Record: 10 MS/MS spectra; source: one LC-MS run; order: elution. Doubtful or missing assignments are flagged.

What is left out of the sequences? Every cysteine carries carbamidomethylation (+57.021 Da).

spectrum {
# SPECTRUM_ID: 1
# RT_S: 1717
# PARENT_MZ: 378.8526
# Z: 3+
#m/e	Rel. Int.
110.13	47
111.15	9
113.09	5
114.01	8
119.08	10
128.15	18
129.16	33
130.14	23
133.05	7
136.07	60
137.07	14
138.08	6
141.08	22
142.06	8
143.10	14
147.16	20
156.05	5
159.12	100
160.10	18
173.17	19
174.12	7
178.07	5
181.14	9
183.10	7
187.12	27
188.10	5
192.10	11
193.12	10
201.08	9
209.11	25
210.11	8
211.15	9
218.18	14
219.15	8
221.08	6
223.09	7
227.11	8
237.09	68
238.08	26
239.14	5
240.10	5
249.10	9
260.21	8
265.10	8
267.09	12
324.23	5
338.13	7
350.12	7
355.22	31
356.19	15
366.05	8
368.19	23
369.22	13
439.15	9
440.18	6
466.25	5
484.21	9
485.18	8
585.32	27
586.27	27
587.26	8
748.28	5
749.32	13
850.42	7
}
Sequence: unassigned

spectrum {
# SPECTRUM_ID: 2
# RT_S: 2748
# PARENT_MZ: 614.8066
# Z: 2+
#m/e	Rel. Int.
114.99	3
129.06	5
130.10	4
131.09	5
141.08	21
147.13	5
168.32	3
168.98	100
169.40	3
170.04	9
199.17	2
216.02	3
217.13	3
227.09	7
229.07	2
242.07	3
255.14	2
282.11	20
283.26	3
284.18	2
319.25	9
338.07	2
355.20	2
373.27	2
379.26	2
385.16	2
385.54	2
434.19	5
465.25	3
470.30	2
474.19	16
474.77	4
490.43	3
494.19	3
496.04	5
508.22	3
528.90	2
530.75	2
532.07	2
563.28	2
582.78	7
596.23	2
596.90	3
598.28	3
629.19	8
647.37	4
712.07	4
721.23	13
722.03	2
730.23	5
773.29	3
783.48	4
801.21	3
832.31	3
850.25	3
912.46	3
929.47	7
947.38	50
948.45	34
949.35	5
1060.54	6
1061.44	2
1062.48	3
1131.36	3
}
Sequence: unidentified

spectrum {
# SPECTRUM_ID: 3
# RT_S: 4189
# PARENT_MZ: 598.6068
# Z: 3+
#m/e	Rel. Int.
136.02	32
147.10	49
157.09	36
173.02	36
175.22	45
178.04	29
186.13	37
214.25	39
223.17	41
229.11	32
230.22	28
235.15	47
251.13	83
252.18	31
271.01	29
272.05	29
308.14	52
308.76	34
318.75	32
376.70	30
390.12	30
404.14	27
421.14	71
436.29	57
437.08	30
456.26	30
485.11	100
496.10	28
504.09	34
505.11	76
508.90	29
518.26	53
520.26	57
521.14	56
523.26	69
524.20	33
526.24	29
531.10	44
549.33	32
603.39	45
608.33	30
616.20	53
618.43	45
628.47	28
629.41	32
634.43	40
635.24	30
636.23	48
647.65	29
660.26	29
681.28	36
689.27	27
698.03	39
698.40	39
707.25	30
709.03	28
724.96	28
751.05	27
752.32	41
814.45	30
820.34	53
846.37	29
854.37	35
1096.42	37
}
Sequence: no reliable match

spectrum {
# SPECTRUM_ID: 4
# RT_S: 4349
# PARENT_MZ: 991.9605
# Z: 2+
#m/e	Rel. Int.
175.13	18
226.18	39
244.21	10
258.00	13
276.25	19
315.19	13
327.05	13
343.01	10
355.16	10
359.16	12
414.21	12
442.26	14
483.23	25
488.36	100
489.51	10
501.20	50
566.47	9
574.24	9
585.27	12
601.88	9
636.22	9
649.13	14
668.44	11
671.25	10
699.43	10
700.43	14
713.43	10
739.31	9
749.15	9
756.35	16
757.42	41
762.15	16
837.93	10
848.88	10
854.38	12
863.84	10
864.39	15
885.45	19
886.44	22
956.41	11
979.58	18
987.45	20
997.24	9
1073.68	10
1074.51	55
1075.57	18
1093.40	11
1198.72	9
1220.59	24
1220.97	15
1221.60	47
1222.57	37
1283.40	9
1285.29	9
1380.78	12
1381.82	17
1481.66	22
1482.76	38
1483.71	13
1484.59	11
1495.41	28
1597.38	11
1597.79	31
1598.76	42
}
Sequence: no peptide assigned

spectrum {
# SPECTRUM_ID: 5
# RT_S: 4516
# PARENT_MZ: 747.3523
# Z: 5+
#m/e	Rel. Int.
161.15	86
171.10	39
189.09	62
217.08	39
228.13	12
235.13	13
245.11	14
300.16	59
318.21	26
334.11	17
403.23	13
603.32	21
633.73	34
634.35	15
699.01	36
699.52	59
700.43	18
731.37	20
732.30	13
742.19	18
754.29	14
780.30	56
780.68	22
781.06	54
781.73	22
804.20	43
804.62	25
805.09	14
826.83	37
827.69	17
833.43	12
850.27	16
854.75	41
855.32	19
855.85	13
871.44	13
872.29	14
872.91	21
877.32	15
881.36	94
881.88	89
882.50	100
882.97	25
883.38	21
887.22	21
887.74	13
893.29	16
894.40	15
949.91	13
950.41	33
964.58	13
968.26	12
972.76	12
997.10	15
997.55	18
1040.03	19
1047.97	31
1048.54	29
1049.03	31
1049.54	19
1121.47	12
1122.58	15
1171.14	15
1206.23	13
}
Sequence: unassigned

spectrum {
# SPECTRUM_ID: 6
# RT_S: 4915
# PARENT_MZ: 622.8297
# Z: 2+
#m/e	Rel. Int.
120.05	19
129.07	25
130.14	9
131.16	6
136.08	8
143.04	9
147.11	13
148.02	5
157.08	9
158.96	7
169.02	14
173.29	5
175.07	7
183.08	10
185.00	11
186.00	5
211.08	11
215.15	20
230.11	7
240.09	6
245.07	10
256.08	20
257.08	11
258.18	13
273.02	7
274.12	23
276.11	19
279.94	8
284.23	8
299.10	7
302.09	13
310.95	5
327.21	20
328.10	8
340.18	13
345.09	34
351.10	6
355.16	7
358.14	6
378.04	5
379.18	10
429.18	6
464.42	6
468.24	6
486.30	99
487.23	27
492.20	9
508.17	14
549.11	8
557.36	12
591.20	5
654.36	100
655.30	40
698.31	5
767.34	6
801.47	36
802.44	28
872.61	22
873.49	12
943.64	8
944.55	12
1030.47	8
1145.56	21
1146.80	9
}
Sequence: no reliable match

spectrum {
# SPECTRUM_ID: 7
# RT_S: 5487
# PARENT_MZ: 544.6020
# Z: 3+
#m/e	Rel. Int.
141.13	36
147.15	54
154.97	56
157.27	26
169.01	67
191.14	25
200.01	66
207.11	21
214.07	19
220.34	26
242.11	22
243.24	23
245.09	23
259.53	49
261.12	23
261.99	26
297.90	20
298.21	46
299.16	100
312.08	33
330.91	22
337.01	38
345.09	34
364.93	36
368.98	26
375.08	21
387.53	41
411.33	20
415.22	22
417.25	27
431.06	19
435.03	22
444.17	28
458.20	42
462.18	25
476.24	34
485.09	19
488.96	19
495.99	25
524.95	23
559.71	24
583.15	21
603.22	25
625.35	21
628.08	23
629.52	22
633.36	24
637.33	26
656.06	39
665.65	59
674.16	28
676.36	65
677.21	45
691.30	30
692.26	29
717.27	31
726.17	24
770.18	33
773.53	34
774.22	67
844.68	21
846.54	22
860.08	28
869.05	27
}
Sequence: no reliable match

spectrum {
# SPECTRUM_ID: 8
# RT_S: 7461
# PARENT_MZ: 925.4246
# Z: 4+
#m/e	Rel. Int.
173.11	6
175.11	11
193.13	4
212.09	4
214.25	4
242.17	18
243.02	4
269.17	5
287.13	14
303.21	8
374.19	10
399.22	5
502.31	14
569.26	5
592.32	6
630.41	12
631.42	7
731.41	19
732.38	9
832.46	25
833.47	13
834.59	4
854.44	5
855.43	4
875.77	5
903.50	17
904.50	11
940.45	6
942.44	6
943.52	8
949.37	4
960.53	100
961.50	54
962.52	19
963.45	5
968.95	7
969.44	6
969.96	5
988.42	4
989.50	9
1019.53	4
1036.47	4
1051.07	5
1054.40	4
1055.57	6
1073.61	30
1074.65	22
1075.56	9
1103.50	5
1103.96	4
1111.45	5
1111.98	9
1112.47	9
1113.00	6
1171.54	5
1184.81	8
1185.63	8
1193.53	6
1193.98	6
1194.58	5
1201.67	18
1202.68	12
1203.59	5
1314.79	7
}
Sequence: none found

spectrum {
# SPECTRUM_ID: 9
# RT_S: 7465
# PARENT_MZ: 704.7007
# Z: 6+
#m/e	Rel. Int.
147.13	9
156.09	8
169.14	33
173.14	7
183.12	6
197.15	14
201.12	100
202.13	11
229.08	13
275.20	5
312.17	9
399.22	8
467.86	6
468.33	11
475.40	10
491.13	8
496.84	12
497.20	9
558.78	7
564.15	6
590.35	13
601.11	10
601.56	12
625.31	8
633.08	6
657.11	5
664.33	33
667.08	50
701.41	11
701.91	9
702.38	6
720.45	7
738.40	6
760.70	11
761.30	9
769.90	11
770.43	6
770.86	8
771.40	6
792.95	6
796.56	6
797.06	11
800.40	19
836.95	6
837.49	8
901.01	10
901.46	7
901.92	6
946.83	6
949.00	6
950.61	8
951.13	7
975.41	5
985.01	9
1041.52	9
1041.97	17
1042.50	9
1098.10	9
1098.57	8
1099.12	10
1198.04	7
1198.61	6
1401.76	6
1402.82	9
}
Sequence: unknown

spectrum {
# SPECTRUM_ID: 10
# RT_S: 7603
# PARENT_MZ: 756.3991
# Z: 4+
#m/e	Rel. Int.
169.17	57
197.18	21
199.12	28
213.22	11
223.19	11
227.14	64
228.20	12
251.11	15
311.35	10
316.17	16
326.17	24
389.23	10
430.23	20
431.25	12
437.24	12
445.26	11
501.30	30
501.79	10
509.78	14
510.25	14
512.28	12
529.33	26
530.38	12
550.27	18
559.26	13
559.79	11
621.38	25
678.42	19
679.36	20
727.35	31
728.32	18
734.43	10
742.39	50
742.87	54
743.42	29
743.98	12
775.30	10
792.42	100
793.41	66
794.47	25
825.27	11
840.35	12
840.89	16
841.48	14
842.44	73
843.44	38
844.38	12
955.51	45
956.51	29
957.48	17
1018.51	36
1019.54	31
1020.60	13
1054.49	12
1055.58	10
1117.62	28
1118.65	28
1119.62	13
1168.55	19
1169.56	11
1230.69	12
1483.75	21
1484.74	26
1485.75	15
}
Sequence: not identified

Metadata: The sample was taken from Mus musculus. Digestion of the proteins employed trypsin. Low-resolution MS/MS; allow 0.5 m/z on fragment masses.